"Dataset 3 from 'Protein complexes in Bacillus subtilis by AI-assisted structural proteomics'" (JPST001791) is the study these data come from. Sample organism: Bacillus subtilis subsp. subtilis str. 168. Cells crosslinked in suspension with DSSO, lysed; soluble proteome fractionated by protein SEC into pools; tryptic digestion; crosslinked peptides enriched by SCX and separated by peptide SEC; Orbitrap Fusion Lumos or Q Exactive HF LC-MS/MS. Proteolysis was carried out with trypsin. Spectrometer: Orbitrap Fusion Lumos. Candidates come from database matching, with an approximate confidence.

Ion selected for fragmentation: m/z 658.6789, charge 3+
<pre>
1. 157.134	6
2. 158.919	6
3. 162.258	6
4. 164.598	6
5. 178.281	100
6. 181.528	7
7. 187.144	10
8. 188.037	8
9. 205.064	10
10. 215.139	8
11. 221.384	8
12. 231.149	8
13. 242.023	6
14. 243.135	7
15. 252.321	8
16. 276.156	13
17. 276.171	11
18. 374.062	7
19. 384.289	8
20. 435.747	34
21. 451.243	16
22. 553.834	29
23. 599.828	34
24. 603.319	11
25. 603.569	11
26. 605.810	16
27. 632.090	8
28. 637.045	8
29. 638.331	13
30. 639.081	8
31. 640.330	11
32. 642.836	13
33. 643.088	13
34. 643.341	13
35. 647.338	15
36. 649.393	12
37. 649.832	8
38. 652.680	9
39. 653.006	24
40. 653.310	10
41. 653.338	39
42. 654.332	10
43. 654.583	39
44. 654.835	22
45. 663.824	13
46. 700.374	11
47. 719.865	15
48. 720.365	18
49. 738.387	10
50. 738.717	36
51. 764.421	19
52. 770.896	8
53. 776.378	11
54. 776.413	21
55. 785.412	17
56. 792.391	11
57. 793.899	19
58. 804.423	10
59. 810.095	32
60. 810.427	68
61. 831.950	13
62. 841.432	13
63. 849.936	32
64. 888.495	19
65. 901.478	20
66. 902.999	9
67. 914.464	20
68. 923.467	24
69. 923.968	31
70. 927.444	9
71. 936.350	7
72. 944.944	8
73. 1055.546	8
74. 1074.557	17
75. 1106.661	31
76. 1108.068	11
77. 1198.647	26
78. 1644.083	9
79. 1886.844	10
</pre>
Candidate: KFELEEPSLHDIFIEK
ID confidence: 0.99
Modified residues: none
Calculated monoisotopic mass: 1973.0146 Da
Error: +0.1 ppm
Matched intensity: 36%
Observed mass: 1973.015 Da
Peak identities: 276.156 is y2, 276.171 is b2, 451.243 is y7++, 599.828 is y10++, 605.810 is b10++, 647.338 is b5, 649.393 is y5, 652.680 is prec-H2O+++, 653.006 is prec-NH3+++, 653.338 is prec-NH3+++ isotope, 719.865 is b12++, 720.365 is b12++ isotope, 764.421 is y6, 776.378 is b6, 776.413 is y13-H2O++, 785.412 is y13++, 841.432 is b14-NH3++, 849.936 is b14++, 901.478 is y7, 914.464 is b15++, 923.467 is y15++, 923.968 is y15++ isotope, 1055.546 is b9-H2O, 1198.647 is y10